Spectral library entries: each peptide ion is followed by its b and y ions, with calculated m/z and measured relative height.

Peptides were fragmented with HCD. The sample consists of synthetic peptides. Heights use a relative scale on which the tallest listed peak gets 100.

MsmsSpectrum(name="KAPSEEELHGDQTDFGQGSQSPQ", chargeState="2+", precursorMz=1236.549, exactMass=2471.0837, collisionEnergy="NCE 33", mz_values=[147.076, 200.139, 244.129, 331.161, 459.220, 513.267, 603.273, 642.309, 731.332, 769.342, 771.352, 788.353, 842.876, 871.387, 884.436, 935.422, 963.927, 1007.443, 1021.495, 1071.472, 1078.516, 1114.988, 1163.515, 1193.543, 1321.602, 1537.677], intensity_values=[8, 3, 100, 29, 3, 3, 3, 3, 2, 5, 9, 4, 4, 5, 11, 12, 4, 7, 23, 4, 4, 11, 2, 9, 4, 2], label=["y1", "b2", "y2", "y3", "y4", "b5", "y6", "b6", "y7", "b14^2+", "b7", "y8", "b15^2+", "b16^2+", "b8", "y9", "b18^2+", "b19^2+", "b9", "b20^2+", "b10", "b21^2+", "b22^2+", "b11", "b12", "b14"])

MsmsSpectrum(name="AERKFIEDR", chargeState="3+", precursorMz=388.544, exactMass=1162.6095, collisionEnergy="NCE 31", mz_values=[175.119, 201.087, 243.145, 266.640, 290.146, 316.679, 357.188, 373.221, 404.222, 419.188, 437.743, 482.272, 485.283, 495.256, 532.273, 546.793, 632.352, 679.341, 745.436, 807.436], intensity_values=[36, 6, 1, 3, 37, 37, 7, 8, 2, 100, 1, 15, 34, 2, 55, 34, 21, 11, 1, 1], label=["y1", "b2", "b4^2+", "y4^2+", "y2", "b5^2+", "b3", "b6^2+", "y6^2+", "y3", "b7^2+", "y7^2+", "b4", "b8^2+", "y4", "y8^2+", "b5", "y5", "b6", "y6"])

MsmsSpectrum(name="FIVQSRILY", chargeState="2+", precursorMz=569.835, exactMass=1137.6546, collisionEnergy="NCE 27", mz_values=[182.081, 261.160, 295.165, 360.228, 366.214, 390.224, 422.756, 439.758, 479.298, 488.287, 564.350, 651.382, 731.420, 779.441, 844.504, 878.509, 957.588, 991.594], intensity_values=[14, 61, 9, 8, 9, 2, 8, 14, 3, 2, 4, 28, 9, 45, 18, 100, 10, 4], label=["y1", "b2", "y2", "b3", "b6^2+", "y6^2+", "b7^2+", "y7^2+", "b8^2+", "b4", "y4", "y5", "b6", "y6", "b7", "y7", "b8", "y8"])

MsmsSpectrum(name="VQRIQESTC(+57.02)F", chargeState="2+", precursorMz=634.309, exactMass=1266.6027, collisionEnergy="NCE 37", mz_values=[166.086, 228.134, 313.193, 326.117, 377.714, 384.235, 421.230, 427.165, 497.319, 625.378, 754.421, 841.453, 942.500, 1040.483, 1102.531, 1168.542], intensity_values=[65, 20, 12, 100, 15, 56, 4, 5, 27, 61, 91, 53, 60, 18, 14, 4], label=["y1", "b2", "b5^2+", "y2", "b6^2+", "b3", "b7^2+", "y3", "b4", "b5", "b6", "b7", "b8", "y8", "b9", "y9"])

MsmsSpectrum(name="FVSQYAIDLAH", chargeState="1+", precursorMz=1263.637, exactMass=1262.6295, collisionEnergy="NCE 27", mz_values=[156.077, 227.114, 247.144, 340.198, 455.225, 462.235, 568.309, 625.298, 639.346, 696.335, 802.409, 809.419, 924.446, 930.468, 1017.500, 1037.530, 1108.567], intensity_values=[34, 20, 11, 39, 97, 15, 55, 30, 53, 57, 33, 43, 100, 6, 41, 58, 66], label=["y1", "y2", "b2", "y3", "y4", "b4", "y5", "b5", "y6", "b6", "y7", "b7", "b8", "y8", "y9", "b9", "b10"])

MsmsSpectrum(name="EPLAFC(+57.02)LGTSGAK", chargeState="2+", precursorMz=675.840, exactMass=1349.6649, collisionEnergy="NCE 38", mz_values=[147.113, 218.150, 227.103, 275.171, 340.187, 362.203, 397.197, 411.224, 463.251, 520.273, 633.357, 793.387, 940.456, 1011.493, 1124.577], intensity_values=[23, 14, 15, 31, 4, 59, 2, 6, 30, 100, 63, 86, 68, 42, 13], label=["y1", "y2", "b2", "y3", "b3", "y4", "y8^2+", "b4", "y5", "y6", "y7", "y8", "y9", "y10", "y11"])

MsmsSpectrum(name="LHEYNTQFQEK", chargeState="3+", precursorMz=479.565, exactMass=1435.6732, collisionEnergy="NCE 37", mz_values=[147.113, 251.150, 276.155, 329.153, 379.677, 380.193, 404.214, 543.256, 551.282, 657.299, 662.302, 679.341, 758.347, 780.389], intensity_values=[38, 100, 25, 2, 14, 89, 14, 23, 72, 21, 39, 11, 6, 3], label=["y1", "b2", "y2", "b5^2+", "b6^2+", "b3", "y3", "b4", "y4", "b5", "y10^2+", "y5", "b6", "y6"])

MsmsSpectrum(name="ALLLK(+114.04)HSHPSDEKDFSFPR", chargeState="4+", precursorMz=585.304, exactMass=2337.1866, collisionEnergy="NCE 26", mz_values=[175.119, 185.128, 272.172, 298.213, 419.240, 442.210, 448.735, 506.272, 507.796, 513.256, 516.907, 562.594, 611.648, 643.306, 653.341, 657.352, 662.812, 681.001, 718.696, 721.873, 756.390, 768.367, 774.857, 785.920, 843.387, 964.456, 1014.584], intensity_values=[2, 20, 4, 11, 6, 8, 4, 15, 15, 13, 3, 8, 5, 25, 10, 18, 36, 56, 100, 5, 7, 12, 4, 6, 11, 4, 3], label=["y1", "b2", "y2", "b3", "y3", "y11^3+", "y7^2+", "y4", "b8^2+", "y8^2+", "y13^3+", "y14^3+", "b15^3+", "y15^3+", "y5", "b11^2+", "y11^2+", "y16^3+", "y17^3+", "b12^2+", "y18^3+", "y6", "y13^2+", "b13^2+", "y14^2+", "y15^2+", "b8"])